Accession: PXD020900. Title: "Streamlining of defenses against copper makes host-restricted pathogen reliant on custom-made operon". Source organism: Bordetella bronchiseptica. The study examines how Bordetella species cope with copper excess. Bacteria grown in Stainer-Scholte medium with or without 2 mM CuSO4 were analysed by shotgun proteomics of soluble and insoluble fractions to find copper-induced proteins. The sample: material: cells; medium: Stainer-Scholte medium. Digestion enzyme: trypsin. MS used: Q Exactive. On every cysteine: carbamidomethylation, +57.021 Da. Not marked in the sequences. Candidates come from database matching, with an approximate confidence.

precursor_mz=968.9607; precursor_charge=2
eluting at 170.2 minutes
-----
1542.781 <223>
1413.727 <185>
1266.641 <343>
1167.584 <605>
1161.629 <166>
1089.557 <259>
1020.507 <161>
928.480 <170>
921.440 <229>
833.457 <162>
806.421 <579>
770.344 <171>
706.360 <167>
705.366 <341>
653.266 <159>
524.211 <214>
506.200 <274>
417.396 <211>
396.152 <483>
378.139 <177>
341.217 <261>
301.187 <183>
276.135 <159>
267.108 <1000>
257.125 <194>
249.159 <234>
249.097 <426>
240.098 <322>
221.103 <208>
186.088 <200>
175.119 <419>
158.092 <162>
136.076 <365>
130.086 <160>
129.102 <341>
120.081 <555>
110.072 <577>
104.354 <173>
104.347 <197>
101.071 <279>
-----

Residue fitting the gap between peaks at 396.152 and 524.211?
Measured gap 128.059 versus residue mass 128.059: a match to glutamine (Q).

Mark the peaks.
175.119 -> y1, 705.366 -> y6, 806.421 -> y7, 921.440 -> y8, 1020.507 -> y9, 1167.584 -> y10, 1266.641 -> y11, 1413.727 -> y12, 267.108 -> b2, 396.152 -> b3, 524.211 -> b4, 770.344 -> b6, 158.092 -> y1-NH3, 249.097 -> b2-H2O, 378.139 -> b3-H2O, 506.200 -> b4-H2O, 653.266 -> b5-H2O, 276.135 -> internal QF, 101.071 -> immonium Q, 110.072 -> immonium H, 120.081 -> immonium F

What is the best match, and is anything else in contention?
EHEQFVFVDTPGFQTR 99%

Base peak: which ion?
m/z 267.108 is b2: the first 2 residues (EH), charge 1+.